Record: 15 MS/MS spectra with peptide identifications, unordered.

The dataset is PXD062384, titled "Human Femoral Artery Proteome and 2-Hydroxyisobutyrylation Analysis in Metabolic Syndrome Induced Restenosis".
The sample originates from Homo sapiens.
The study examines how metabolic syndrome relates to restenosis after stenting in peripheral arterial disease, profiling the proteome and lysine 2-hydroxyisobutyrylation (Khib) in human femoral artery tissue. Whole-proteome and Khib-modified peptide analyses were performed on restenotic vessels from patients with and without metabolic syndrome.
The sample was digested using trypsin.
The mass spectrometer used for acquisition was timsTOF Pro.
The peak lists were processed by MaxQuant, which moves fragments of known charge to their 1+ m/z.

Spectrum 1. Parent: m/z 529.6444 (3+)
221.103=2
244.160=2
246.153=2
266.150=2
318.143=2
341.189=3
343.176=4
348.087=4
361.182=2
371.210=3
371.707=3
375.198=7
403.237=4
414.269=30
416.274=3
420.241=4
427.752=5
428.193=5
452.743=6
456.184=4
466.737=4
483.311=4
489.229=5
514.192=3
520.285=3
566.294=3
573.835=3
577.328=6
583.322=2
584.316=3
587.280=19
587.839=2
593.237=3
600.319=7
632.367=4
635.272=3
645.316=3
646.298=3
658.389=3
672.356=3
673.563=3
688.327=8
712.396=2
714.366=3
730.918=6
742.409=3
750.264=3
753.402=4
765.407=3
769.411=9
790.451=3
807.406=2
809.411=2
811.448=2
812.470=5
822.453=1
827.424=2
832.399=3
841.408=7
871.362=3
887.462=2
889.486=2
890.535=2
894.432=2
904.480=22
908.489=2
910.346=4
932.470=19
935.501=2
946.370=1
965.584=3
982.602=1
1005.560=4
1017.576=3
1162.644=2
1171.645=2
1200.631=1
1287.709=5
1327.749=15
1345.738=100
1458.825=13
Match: KLPSRPPPHYPGIK
Estimated probability: 99%
Peak assignments:
- y4, 414.269
- y5, 577.328
- y7, 811.448
- y8, 908.489
- y9, 1005.560
- y12, 1345.738
- y13, 1458.825
- b12, 1327.749
- b13-NH3++, 712.396
- int YPG, 318.143

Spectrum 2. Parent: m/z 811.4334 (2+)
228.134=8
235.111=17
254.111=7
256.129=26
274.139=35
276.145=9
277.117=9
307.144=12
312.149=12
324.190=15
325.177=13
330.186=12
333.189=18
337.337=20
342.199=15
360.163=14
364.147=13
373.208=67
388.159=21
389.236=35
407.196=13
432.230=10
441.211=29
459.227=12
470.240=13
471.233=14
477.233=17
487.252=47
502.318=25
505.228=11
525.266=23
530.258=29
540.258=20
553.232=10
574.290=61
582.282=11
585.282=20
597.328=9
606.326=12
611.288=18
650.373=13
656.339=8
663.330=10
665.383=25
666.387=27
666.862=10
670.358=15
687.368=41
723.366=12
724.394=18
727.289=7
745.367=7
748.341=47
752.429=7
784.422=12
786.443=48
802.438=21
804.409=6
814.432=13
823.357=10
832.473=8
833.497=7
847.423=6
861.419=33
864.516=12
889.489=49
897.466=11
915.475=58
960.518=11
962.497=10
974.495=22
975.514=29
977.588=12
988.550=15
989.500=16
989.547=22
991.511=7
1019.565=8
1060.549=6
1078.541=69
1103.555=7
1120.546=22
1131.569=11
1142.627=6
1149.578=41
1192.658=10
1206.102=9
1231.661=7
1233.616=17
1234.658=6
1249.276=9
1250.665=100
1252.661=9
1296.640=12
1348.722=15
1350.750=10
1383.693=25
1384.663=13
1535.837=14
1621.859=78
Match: SSVVGGFVSHYLLEK
Estimated probability: 99%
Peak assignments:
- y3, 389.236
- y4, 502.318
- y5, 665.383
- y6, 802.438
- y7, 889.489
- y8, 988.550
- y10, 1192.658
- y12, 1348.722
- y13++, 724.394
- b3, 274.139
- b4, 373.208
- b6, 487.252
- b11, 1120.546
- b12, 1233.616
- y6-H2O, 784.422
- y11-H2O, 1231.661
- b3-H2O, 256.129
- b10-H2O++, 470.240
- prec, 1621.859
- int SHY, 388.159
- int FVSH, 471.233

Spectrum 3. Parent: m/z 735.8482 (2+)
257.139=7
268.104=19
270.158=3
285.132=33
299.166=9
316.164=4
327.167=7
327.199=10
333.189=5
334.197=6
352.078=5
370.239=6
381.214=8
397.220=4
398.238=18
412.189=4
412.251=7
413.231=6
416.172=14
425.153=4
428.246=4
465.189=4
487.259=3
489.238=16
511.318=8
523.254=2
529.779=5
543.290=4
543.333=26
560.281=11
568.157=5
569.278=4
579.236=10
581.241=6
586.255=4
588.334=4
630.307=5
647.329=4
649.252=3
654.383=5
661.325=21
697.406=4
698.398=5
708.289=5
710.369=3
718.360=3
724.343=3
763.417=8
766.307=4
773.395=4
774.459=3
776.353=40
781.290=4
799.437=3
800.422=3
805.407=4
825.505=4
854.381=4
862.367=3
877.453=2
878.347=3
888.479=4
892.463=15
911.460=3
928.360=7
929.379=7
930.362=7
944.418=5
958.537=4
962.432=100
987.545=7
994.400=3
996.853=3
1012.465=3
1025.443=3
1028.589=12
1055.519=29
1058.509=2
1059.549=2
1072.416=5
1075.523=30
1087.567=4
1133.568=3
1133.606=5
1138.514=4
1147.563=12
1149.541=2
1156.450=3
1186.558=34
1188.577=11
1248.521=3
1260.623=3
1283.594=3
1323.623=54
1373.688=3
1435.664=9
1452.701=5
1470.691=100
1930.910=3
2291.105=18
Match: FHMYEGYPLWK
Estimated probability: 99%
Peak assignments:
- y2, 333.189
- y4, 543.333
- y6, 763.417
- y7, 892.463
- y8, 1055.519
- y9, 1186.558
- y10, 1323.623
- b2, 285.132
- b3, 416.172
- b4, 579.236
- b5, 708.289
- b7, 928.360
- b9, 1138.514
- y2-NH3, 316.164
- a2, 257.139
- prec, 1470.691
- int PLW, 397.220

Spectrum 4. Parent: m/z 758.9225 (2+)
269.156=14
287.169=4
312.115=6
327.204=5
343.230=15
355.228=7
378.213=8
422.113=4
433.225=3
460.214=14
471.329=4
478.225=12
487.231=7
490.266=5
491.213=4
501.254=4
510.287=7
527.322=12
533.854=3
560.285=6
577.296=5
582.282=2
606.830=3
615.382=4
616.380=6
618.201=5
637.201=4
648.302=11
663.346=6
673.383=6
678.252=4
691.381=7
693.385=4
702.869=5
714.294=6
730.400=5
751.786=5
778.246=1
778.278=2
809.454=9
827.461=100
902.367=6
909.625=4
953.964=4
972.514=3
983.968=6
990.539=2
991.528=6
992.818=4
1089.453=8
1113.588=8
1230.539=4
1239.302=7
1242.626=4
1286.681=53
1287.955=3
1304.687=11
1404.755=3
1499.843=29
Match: LVNSLYPDGSKPVK
Estimated probability: 99%
Peak assignments:
- y3, 343.230
- y4, 471.329
- y6, 615.382
- y7, 730.400
- y8, 827.461
- y9, 990.539
- y12, 1304.687
- b3, 327.204
- b5, 527.322
- y8-H2O, 809.454
- y9-H2O, 972.514
- y12-H2O, 1286.681
- y13-H2O++, 693.385
- b5-NH3, 510.287

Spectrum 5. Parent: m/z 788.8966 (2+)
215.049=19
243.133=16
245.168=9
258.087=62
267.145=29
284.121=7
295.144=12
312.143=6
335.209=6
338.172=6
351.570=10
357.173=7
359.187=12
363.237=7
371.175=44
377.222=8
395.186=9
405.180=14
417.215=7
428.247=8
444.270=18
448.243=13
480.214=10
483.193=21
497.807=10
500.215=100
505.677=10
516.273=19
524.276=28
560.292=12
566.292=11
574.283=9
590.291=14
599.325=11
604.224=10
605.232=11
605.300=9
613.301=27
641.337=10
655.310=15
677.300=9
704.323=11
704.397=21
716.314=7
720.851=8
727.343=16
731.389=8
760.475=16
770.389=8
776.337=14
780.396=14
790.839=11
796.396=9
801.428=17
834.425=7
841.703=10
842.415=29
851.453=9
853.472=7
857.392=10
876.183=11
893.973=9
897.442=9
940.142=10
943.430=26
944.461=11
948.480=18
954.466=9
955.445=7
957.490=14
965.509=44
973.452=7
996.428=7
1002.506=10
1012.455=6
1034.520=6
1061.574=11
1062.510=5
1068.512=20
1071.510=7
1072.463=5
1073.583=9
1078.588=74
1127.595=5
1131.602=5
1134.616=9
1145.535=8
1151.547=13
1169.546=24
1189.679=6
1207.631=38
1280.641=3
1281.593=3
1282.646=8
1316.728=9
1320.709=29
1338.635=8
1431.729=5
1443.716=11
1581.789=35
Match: FFLTNGEIMTFEK
Estimated probability: 90%
Peak assignments:
- y4, 524.276
- y5, 655.310
- y7, 897.442
- y8, 954.466
- y9, 1068.512
- y10, 1169.546
- y11, 1282.646
- b2, 295.144
- y10-H2O, 1151.547
- b5-H2O, 605.300
- a2, 267.145
- prec-NH3++, 780.396

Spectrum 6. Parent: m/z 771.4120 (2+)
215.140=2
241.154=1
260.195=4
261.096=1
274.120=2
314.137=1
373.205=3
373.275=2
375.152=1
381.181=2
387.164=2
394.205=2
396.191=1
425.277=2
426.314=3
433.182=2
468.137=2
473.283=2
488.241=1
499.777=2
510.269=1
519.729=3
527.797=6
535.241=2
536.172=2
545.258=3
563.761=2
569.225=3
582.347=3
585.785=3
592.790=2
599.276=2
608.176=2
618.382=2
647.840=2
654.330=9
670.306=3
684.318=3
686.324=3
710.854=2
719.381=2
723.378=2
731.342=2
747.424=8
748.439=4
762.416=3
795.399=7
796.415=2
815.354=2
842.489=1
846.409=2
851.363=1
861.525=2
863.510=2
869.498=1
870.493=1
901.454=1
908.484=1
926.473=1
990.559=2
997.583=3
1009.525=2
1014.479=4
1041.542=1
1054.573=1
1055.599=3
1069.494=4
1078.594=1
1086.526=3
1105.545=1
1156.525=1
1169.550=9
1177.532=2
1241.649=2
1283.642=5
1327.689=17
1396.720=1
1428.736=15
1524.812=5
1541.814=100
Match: ITSADGHIESSALLK
Estimated probability: 99%
Peak assignments:
- y2, 260.195
- y3, 373.275
- y6, 618.382
- y7, 747.424
- y9, 997.583
- y10, 1054.573
- y10++, 527.797
- y13, 1327.689
- y14, 1428.736
- b2, 215.140
- b4, 373.205
- b5, 488.241
- b6, 545.258
- b8, 795.399
- b12, 1169.550
- y8-H2O, 842.489
- prec-H2O++, 762.416
- prec, 1541.814
- int TSAD, 375.152

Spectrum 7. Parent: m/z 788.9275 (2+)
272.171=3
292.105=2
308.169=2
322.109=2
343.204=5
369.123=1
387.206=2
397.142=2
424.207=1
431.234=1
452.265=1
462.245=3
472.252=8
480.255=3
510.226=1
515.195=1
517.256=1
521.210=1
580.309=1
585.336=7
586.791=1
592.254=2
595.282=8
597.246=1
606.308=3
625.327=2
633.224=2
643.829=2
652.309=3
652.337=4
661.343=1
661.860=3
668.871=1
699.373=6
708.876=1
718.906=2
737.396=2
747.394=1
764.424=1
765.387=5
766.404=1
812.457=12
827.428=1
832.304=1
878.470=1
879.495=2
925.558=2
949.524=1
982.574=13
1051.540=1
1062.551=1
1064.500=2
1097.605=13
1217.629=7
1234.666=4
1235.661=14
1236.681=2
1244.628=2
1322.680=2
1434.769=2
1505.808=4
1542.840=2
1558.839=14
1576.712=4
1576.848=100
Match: AALSHDGILNLEAPR
Estimated probability: 99%
Peak assignments:
- y2, 272.171
- y4, 472.252
- y5, 585.336
- y6, 699.373
- y7, 812.457
- y8, 925.558
- y9, 982.574
- y10, 1097.605
- y12++, 661.343
- y13, 1434.769
- y14, 1505.808
- b4, 343.204
- b5, 480.255
- b6, 595.282
- b7, 652.309
- b8, 765.387
- b9, 878.470
- b12, 1234.666
- y12-H2O++, 652.337
- y13-H2O++, 708.876
- b5-H2O, 462.245
- b12-NH3, 1217.629
- a8, 737.396
- prec, 1576.848

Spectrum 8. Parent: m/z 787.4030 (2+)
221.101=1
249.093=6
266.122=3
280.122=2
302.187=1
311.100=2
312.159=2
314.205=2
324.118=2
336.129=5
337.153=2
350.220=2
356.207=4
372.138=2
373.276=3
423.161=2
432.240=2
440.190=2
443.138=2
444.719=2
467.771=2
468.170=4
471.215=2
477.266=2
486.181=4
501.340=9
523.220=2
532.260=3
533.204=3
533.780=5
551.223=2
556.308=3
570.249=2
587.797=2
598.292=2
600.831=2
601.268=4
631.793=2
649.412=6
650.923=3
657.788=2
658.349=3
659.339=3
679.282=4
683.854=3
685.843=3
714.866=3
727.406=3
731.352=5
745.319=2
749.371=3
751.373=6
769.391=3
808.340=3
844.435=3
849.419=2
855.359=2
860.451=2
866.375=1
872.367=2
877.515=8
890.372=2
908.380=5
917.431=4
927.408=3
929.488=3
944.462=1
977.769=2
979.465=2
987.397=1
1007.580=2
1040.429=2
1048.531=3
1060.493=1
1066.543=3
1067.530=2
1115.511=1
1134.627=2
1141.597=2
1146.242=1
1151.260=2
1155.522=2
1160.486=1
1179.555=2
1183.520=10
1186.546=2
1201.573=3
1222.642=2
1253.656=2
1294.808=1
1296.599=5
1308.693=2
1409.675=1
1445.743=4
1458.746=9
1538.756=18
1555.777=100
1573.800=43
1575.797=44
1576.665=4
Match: QHSSQEQTFQLLK
Estimated probability: 99%
Peak assignments:
- y3, 373.276
- y4, 501.340
- y7, 877.515
- y9, 1134.627
- y11, 1308.693
- y12, 1445.743
- b2, 266.122
- b4, 440.190
- b10++, 601.268
- y12-NH3++, 714.866
- b3-NH3, 336.129
- b4-NH3, 423.161
- b5-NH3, 551.223
- b6-H2O, 679.282
- b8-H2O, 908.380
- b10-H2O, 1183.520
- b11-H2O, 1296.599
- b12-H2O, 1409.675
- prec, 1573.800

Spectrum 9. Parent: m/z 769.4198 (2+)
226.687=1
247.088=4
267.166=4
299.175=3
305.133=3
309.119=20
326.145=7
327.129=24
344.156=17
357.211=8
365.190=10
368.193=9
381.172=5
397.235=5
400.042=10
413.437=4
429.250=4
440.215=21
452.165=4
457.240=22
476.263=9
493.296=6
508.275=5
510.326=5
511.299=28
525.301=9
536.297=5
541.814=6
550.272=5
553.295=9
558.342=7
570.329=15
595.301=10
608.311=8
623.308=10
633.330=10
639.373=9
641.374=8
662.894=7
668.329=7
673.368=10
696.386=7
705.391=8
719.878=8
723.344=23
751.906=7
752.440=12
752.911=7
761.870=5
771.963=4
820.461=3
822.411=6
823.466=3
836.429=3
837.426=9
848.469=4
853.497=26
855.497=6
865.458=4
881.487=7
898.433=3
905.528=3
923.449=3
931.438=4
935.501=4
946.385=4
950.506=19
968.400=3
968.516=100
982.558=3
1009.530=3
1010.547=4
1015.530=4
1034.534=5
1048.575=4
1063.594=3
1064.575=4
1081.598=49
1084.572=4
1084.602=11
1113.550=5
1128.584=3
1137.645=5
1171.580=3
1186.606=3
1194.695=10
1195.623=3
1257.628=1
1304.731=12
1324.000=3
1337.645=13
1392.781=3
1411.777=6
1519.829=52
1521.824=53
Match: QSQLIDTLQHQVK
Estimated probability: 99%
Peak assignments:
- y4, 511.299
- y6, 752.440
- y7, 853.497
- y8, 968.516
- y9, 1081.598
- y10, 1194.695
- y12++, 705.391
- b3, 344.156
- b4, 457.240
- b5, 570.329
- y3-NH3, 357.211
- y8-H2O, 950.506
- y9-H2O, 1063.594
- y9-NH3, 1064.575
- y11-H2O, 1304.731
- y12-H2O++, 696.386
- b3-H2O, 326.145
- b3-NH3, 327.129
- b4-NH3, 440.215
- b5-NH3, 553.295
- b6-NH3, 668.329
- b9-H2O, 1009.530
- int HQV, 365.190

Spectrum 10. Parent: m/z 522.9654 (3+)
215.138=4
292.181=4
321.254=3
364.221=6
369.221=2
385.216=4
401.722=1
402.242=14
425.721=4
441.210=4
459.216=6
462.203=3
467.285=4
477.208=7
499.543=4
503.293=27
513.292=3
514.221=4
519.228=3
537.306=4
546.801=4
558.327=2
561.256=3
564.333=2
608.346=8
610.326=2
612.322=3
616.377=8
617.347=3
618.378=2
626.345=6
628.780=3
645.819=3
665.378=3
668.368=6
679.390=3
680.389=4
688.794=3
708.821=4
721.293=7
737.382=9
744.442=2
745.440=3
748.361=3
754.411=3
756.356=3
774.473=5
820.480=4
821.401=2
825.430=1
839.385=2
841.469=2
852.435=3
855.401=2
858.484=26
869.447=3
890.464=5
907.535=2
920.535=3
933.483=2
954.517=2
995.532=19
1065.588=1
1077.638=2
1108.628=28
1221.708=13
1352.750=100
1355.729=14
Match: TLMILHNQITGIGR
Estimated probability: 99%
Peak assignments:
- y4, 402.242
- y5, 503.293
- y6, 616.377
- y7, 744.442
- y8, 858.484
- y9, 995.532
- y10, 1108.628
- y11, 1221.708
- y12, 1352.750
- b2, 215.138
- b12++, 668.368
- y4-NH3, 385.216
- y8-NH3, 841.469
- b8-H2O, 933.483

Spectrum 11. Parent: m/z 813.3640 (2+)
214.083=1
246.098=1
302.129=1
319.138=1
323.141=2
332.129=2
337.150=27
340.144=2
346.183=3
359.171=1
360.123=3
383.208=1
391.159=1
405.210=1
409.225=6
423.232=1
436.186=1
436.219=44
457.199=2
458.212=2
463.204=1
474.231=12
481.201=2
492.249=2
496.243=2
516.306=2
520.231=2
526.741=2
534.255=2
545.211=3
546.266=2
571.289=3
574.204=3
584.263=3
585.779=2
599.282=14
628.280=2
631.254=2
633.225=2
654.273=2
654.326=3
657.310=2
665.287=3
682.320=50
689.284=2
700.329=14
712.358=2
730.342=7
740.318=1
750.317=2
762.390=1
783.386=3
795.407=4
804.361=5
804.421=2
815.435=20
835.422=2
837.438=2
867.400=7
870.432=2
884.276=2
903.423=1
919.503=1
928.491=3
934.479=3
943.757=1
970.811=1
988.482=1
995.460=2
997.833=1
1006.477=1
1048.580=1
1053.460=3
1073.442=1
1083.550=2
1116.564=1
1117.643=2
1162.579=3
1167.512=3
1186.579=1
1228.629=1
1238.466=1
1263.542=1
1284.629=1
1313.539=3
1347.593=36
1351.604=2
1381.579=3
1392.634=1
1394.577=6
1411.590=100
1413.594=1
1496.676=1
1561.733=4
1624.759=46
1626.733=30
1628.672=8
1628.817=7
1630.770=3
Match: TIPM[+15.9949]DGQHFC[+57.0215]FTR
Estimated probability: 99%
Peak assignments:
- y3, 423.232
- y5, 730.342
- y6, 867.400
- y7, 995.460
- y8++, 526.741
- y9, 1167.512
- y9++, 584.263
- y11, 1411.590
- y11-CH4SO, 1347.593
- y11-NH3, 1394.577
- prec-H2O++, 804.361
- int PM[+15.9949]D, 360.123
- int PM[+15.9949]DGQ, 545.211

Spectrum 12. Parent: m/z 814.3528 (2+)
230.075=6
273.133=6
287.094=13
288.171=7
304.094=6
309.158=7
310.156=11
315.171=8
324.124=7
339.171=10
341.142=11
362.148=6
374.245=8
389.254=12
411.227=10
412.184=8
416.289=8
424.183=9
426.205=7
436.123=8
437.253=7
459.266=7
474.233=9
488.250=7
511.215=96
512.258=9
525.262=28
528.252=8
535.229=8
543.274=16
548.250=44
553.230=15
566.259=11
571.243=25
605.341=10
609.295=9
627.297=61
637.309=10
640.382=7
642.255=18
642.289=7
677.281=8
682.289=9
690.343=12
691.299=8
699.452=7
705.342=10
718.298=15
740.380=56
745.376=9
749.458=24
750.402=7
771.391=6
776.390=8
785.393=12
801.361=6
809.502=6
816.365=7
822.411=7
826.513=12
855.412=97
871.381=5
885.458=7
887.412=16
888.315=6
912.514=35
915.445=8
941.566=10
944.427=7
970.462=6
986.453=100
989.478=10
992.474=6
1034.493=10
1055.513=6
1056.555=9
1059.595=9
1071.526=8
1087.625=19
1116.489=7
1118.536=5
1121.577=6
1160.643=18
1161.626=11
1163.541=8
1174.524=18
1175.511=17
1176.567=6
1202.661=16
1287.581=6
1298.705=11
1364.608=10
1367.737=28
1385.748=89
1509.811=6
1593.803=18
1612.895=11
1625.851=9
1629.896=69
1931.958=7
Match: [-17.0265]-QIGGDGMMDITDTYK
Estimated probability: 99%
Peak assignments:
- y3, 411.227
- y5, 627.297
- y6, 740.380
- y7, 855.412
- y8, 986.453
- y10, 1174.524
- b4, 339.171
- b6, 511.215
- b7, 642.255
- b9, 888.315
- y5-H2O, 609.295
- int DGM, 304.094

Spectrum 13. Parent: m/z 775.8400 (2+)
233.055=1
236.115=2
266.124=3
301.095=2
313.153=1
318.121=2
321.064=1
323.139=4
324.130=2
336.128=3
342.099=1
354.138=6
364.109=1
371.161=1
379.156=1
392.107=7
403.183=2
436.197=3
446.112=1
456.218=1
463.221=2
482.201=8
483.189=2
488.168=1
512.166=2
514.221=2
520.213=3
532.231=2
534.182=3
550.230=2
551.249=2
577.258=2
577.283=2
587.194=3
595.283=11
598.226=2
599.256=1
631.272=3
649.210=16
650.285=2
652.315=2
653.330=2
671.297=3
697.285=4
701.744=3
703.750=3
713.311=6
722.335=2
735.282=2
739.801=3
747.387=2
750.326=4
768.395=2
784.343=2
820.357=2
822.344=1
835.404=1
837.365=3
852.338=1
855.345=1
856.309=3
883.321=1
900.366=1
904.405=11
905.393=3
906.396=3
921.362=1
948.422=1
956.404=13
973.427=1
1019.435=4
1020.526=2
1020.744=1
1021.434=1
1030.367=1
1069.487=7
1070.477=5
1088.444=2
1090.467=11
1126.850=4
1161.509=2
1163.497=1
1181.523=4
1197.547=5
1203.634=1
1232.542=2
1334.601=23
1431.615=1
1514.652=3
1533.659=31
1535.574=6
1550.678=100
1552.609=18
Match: ESHQIGDAYSNSDK
Estimated probability: 99%
Peak assignments:
- y4, 463.221
- y6, 713.311
- y7, 784.343
- y9, 956.404
- y10, 1069.487
- y11, 1197.547
- y12, 1334.601
- b3, 354.138
- b4, 482.201
- b5, 595.283
- b6, 652.315
- b10, 1088.444
- y5-H2O, 532.231
- b3-H2O, 336.128
- b5-H2O, 577.283
- b8-H2O, 820.357
- prec, 1550.678

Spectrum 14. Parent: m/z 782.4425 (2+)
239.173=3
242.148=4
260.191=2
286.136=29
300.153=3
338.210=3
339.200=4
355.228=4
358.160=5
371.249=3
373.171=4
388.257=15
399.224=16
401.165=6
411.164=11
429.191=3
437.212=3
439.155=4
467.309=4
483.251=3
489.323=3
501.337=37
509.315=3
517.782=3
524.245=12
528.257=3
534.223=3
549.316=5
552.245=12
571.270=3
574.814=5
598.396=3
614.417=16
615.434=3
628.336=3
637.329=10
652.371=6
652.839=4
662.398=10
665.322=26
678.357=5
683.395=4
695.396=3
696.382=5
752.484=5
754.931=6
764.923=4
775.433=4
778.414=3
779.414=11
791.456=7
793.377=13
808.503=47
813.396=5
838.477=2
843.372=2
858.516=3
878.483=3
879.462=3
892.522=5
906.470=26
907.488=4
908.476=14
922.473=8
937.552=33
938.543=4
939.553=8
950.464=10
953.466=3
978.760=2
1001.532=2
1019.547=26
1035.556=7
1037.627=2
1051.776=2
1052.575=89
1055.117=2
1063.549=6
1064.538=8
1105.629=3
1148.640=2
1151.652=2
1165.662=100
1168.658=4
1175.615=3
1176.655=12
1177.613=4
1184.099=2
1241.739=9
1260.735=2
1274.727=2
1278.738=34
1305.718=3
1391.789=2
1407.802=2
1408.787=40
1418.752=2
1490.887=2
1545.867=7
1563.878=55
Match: GVEILDEGHILQLK
Estimated probability: 99%
Peak assignments:
- y3, 388.257
- y4, 501.337
- y5, 614.417
- y7, 808.503
- y8, 937.552
- y9, 1052.575
- y10, 1165.662
- y11, 1278.738
- y12, 1407.802
- b3, 286.136
- b4, 399.224
- b8, 813.396
- b9, 950.464
- b10, 1063.549
- b12++, 652.839
- y9-NH3, 1035.556
- y9-H2O++, 517.782
- y10-NH3, 1148.640
- y10-NH3++, 574.814
- y11-H2O, 1260.735
- y12-H2O++, 695.396
- prec, 1563.878
- int LQ, 242.148
- int LDE, 358.160
- int EGHI, 437.212
- int DEGH, 439.155

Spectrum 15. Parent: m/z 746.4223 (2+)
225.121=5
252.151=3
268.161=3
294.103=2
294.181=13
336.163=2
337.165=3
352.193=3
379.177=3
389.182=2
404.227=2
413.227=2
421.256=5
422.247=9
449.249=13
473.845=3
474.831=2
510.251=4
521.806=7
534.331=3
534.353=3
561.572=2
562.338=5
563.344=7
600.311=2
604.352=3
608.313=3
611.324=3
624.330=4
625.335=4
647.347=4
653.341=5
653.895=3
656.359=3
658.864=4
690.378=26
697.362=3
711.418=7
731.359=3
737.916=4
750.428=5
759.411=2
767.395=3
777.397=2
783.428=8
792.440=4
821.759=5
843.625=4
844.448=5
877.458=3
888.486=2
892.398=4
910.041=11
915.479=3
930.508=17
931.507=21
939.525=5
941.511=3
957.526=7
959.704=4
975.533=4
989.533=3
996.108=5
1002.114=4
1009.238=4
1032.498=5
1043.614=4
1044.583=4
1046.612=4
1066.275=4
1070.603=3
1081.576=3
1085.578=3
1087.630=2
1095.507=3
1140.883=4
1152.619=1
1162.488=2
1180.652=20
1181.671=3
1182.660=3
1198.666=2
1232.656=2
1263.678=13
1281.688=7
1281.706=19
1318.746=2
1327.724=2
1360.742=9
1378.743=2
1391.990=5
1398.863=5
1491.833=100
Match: IPTHLFTFIQFK
Estimated probability: 99%
Peak assignments:
- y2, 294.181
- y3, 422.247
- y6, 783.428
- y7, 930.508
- y9, 1180.652
- y10, 1281.706
- y11, 1378.743
- b4, 449.249
- b5, 562.338
- b8, 957.526
- b9, 1070.603
- b10, 1198.666
- y3-H2O, 404.227
- y10-H2O, 1263.678
- y11-H2O, 1360.742
- b7-H2O, 792.440
- b8-H2O, 939.525
- b11-H2O, 1327.724
- a4, 421.256
- prec-NH3++, 737.916
- prec, 1491.833
- int PTHLFT, 697.362